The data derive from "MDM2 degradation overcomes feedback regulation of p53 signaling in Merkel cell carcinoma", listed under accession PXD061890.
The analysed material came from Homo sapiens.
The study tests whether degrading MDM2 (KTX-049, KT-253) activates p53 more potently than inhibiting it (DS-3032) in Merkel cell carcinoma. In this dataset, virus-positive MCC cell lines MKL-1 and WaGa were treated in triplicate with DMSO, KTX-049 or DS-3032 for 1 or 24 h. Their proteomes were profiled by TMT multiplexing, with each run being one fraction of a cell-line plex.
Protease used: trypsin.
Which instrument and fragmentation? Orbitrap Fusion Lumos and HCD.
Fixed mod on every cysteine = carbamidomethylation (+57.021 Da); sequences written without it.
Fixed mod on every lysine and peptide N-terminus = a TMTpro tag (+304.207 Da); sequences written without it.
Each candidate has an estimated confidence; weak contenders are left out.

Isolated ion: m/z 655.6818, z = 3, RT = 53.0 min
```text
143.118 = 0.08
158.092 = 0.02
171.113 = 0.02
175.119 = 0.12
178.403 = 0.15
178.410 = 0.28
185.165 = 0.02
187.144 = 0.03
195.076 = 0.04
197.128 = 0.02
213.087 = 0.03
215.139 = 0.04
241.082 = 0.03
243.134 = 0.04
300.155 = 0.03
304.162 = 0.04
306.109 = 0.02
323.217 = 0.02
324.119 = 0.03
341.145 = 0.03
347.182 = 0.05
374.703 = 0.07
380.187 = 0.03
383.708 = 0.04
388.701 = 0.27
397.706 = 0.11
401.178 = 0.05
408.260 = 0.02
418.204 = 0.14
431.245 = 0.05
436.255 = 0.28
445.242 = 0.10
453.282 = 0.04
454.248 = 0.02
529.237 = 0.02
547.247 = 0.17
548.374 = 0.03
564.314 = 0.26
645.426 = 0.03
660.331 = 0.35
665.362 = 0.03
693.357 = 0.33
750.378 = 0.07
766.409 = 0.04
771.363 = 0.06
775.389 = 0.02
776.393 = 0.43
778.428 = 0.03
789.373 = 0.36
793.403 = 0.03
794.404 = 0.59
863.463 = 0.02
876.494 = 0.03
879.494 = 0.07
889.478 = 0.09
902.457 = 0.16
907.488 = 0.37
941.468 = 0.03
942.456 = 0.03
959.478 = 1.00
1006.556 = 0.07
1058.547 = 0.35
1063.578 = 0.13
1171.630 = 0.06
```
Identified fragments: 175.119 = y1, 304.162 = y2, 418.204 = y3, 547.247 = y4, 660.331 = y5, 789.373 = y6, 902.457 = y7, 959.478 = y8, 1058.547 = y9, 1171.630 = y10, 436.255 = b1, 564.314 = b2, 693.357 = b3, 794.404 = b4, 907.488 = b5, 1006.556 = b6, 1063.578 = b7, 158.092 = y1-17, 401.178 = y3-17, 529.237 = y4-18, 771.363 = y6-18, 941.468 = y8-18, 942.456 = y8-17, 776.393 = b4-18, 889.478 = b5-18, 408.260 = a1, 665.362 = a3, 766.409 = a4, 879.494 = a5, 143.118 = GL-28 internal, 171.113 = GL internal, 187.144 = TL-28 internal, 197.128 = TL-18 internal, 215.139 = TL internal, 243.134 = LE internal, 300.155 = GLE internal
Putative peptide: MQETLVGLELENER
Chance of being right: 99%
Intensity explained: 78%
Backbone bonds with an ion: 13 of 13
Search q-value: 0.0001
Taxon: Homo sapiens
Neutral mass: 1964.024 Da